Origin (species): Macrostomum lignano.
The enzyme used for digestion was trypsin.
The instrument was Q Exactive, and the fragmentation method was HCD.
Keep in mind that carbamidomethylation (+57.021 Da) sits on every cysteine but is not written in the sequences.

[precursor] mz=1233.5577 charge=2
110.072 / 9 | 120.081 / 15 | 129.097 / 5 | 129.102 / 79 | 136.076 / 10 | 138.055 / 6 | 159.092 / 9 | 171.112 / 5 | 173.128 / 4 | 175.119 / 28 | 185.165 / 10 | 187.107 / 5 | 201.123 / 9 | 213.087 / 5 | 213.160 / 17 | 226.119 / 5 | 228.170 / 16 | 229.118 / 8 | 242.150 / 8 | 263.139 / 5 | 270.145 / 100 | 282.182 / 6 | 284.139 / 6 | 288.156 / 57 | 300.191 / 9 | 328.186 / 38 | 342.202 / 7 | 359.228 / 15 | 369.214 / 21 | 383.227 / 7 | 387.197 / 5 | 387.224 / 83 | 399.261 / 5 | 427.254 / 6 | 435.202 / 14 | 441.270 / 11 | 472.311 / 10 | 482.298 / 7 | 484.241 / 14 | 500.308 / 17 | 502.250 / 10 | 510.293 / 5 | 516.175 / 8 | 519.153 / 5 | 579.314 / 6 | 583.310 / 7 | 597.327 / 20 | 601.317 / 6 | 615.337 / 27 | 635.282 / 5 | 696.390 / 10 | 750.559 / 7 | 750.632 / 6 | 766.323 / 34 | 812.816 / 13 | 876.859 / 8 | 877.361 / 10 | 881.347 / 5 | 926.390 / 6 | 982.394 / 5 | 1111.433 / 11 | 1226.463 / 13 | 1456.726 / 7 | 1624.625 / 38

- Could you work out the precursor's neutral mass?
  2465.101 Da, which is the difference m/z − 1.00728 multiplied by 2.

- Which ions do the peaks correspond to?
  175.119 y1 +R
435.202 y3 +ME
635.282 y5 +AE
766.323 y6 +M
881.347 y7 +D
982.394 y8 +T
1111.433 y9 +E
1226.463 y10 +D
1624.625 y13 +PWD
812.816 y13^2+
876.859 y14^2+ +K
926.390 y15^2+ +V
288.156 b3 +SSI
387.224 b4 +V
500.308 b5 +L
615.337 b6 +D
270.145 b3-H2O
369.214 b4-H2O
482.298 b5-H2O
597.327 b6-H2O
696.390 b7-H2O
359.228 a4
472.311 a5
173.128 int SI-CO
185.165 int IV-CO
201.123 int SI
213.160 int IV
228.170 int VK
229.118 int LD
282.182 int SIV-H2O
284.139 int PW
300.191 int SIV
328.186 int VLD
427.254 int VLDV
441.270 int IVLD
159.092 immonium W
877.361 y14^2+ iso1

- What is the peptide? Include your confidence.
  SSIVLDVKPWDDETDMAEMER
Confidence in the match: almost certain
Alternatives: n/a